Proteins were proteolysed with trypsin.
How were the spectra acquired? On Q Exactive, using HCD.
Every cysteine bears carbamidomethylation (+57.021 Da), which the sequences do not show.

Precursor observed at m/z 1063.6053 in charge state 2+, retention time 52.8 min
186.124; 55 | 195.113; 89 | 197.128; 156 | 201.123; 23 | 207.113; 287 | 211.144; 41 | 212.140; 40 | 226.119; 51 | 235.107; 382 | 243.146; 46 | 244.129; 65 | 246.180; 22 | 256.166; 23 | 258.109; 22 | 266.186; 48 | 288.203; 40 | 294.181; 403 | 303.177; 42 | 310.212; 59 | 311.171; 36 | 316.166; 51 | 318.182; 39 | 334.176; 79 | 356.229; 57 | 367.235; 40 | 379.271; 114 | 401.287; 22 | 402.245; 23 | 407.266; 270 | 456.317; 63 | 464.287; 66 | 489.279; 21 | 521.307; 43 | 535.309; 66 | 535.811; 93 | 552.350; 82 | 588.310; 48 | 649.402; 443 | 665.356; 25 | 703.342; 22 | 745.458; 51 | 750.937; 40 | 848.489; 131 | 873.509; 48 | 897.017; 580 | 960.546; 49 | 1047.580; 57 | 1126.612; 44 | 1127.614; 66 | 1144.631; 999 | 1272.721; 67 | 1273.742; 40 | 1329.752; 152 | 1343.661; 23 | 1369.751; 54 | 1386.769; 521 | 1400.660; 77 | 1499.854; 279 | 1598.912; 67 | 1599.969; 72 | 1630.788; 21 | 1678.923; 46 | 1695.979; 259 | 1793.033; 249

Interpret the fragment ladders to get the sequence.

The precursor sits at m/z 1063.6053 with charge 2+, so the neutral mass is 2125.196 Da.

Stepping through the y ions from the C-terminus, beginning from water plus a proton (19.018):
y2 288.203: +269.185 = a mass that would fit L/I + R
y3 401.287: +113.084 = L/I
y(n) 745.458: +344.171 = an unresolved gap
y(n) 873.509: +128.051 = Q
y(n) 960.546: +87.037 = S
y(n) 1047.580: +87.034 = S
y(n) 1144.631: +97.051 = P
y(n) 1272.721: +128.090 = K
y(n) 1329.752: +57.031 = G
y(n) 1386.769: +57.017 = G
y(n) 1499.854: +113.085 = L/I
y(n) 1598.912: +99.058 = V
y(n) 1695.979: +97.067 = P
y(n) 1793.033: +97.054 = P
From the final y ion to the whole peptide (MH+): 333.17 = an unresolved gap

b ions in order from the N-terminus, measured from a proton (1.007):
b2 235.107: +234.100 = a mass that would fit A + Y, or F + S, or H + P
b3 334.176: +99.069 = V

Sequence with mass gaps: (234.100 Da)VPPVLGGKPSSQ(344.171 Da)L(269.185 Da). Read L as L or I.

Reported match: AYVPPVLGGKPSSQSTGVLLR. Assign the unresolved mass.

AY weighs 234.100, for the gap of 234.100.
STGV weighs 344.170, for the gap of 344.171.
LR weighs 269.185, for the gap of 269.185.
Its calculated mass is 2125.190 Da, and the precursor gives 2125.196.

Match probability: 0.99
What each peak is: {"186.124": "int(GK)", "195.113": "int(PP)", "197.128": "int(VP)", "207.113": "a2", "235.107": "b2", "243.146": "int(GGK)", "288.203": "y2", "294.181": "int(VPP)", "310.212": "int(PVL)", "316.166": "b3-H2O", "334.176": "b3", "356.229": "int(LGGK)", "367.235": "int(PVLG)", "401.287": "y3", "407.266": "int(PPVL)", "464.287": "int(PPVLG)", "521.307": "int(PPVLGG)", "552.350": "int(PVLGGK)", "745.458": "y7", "848.489": "y17^2+", "873.509": "y8", "897.017": "y18^2+", "960.546": "y9", "1047.580": "y10", "1126.612": "y11-H2O", "1127.614": "y11-NH3", "1144.631": "y11", "1272.721": "y12", "1329.752": "y13", "1369.751": "y14-NH3", "1386.769": "y14", "1499.854": "y15", "1598.912": "y16", "1695.979": "y17", "1793.033": "y18"}